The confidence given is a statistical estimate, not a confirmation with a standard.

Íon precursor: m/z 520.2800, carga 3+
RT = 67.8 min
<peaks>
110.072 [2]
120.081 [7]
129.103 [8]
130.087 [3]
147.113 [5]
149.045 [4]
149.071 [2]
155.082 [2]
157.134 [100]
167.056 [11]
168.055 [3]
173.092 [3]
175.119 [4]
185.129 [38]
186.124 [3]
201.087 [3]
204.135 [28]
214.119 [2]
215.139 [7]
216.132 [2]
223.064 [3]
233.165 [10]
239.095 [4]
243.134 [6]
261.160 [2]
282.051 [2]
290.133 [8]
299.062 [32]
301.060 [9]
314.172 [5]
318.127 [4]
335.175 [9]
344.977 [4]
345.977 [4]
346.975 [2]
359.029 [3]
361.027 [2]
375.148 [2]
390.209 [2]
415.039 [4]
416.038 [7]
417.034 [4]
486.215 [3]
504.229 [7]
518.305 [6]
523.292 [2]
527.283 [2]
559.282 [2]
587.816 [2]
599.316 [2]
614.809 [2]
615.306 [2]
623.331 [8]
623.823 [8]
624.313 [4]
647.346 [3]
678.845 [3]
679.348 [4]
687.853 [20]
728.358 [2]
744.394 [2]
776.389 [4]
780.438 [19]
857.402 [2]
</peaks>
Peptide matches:
#1 ALEAELREESQRK	firm, 99%
PTMs: none | Mass error: +4.5 ppm | Cleavages seen: 9 of 12 | Measured neutral mass: 1557.818 Da | Order not shown by the fragments: L6-R7, S10-R12
Explained peaks: y1 (147.11); y4 (518.31); y5 (647.35); y6 (776.39); y8++ (523.29); y9++ (587.82); y10++ (623.33); y11++ (687.85); y12++ (744.39); b2 (185.13); b3 (314.17); y1-H2O (129.10); y1-NH3 (130.09); y11-H2O++ (678.85); a2 (157.13); internal-EA-CO (173.09); internal-EA (201.09); internal-LE-CO (215.14); internal-LE (243.13); y11-H2O++ M+1 (679.35)

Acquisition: The material is from Homo sapiens. Sample conditions: strain: HEK293T; material: cells; method: Q Exactive, data-dependent MS/MS. Proteolysis: trypsin. Tandem mass spectra were obtained by HCD.